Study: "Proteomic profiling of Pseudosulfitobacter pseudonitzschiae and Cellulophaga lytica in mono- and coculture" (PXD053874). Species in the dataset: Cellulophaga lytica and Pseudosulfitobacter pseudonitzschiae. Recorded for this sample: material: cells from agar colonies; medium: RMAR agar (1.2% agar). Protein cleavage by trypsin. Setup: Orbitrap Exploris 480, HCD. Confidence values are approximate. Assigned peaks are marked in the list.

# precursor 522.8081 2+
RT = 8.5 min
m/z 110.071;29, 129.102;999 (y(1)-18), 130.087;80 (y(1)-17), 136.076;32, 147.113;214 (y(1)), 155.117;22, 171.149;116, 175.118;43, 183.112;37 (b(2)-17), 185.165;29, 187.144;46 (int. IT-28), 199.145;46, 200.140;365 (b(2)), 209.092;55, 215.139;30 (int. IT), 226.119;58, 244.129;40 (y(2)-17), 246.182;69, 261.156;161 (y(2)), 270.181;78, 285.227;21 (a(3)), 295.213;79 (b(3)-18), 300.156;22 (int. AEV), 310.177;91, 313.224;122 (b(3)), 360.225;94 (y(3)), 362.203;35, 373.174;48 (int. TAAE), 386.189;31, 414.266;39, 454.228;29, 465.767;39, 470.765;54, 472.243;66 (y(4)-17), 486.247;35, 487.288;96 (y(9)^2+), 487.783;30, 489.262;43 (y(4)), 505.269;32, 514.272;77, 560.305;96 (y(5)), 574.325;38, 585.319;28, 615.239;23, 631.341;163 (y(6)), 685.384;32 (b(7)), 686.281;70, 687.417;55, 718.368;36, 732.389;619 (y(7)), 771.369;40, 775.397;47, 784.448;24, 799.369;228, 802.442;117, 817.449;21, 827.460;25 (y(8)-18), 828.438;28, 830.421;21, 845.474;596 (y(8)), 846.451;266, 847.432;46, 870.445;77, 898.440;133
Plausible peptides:
  AKITAAEVNK (prob. 99%)
Elemental formula: C45H81N13O15
Error: +4.0 ppm
Protein: Elongation factor Ts (tsf, F0RC27)
Protein positions: 2-11
Protein's organism: Cellulophaga lytica